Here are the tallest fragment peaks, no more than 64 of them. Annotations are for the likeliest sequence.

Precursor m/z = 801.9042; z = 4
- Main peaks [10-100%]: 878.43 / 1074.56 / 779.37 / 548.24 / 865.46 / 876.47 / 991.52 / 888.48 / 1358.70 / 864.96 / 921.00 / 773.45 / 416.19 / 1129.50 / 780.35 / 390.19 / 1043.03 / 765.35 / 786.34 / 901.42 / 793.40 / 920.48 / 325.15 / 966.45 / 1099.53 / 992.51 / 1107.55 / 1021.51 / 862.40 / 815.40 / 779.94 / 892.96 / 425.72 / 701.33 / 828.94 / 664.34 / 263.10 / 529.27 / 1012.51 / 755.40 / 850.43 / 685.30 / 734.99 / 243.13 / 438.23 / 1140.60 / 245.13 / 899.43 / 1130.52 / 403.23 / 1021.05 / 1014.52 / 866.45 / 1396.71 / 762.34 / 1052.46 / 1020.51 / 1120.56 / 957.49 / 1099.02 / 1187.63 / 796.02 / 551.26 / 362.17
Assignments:
- y5, 548.24
- y6, 685.30
- y7, 786.34
- y8, 899.43
- y9, 1012.51
- y10, 1140.60
- y13, 1396.71
- y14++, 755.40
- y15++, 828.94
- y16++, 892.96
- y17++, 957.49
- y18++, 1014.52
- y19++, 1043.03
- y20++, 1107.55
- b5, 551.26
- b6, 664.34
- b7, 779.37
- b7++, 390.19
- b8, 878.43
- b9, 991.52
- b10, 1120.56
- y20-NH3++, 1099.02
- b7-NH3, 762.34
- a8, 850.43
- y20-NH3++ iso1, 1099.53
Peptide call: LGEHNIDVLEGNEQFINAAKIITHPNFNG (confident)
Modified residues: none
Elemental formula: C142H218N40O45
Calculated mass: 3203.6000 Da
Backbone bonds with an ion: 18 of 28
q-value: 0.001
Protein match: Trypsin (P00761)
Taxon: Sus scrofa

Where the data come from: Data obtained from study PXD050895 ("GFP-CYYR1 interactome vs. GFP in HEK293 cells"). Sample origin: Homo sapiens. Sample details: strain: HEK293; material: cell lysate; extract: GFP-Trap affinity pull-down. Digest: trypsin. Instrument: Q Exactive HF-X (fragmentation by HCD).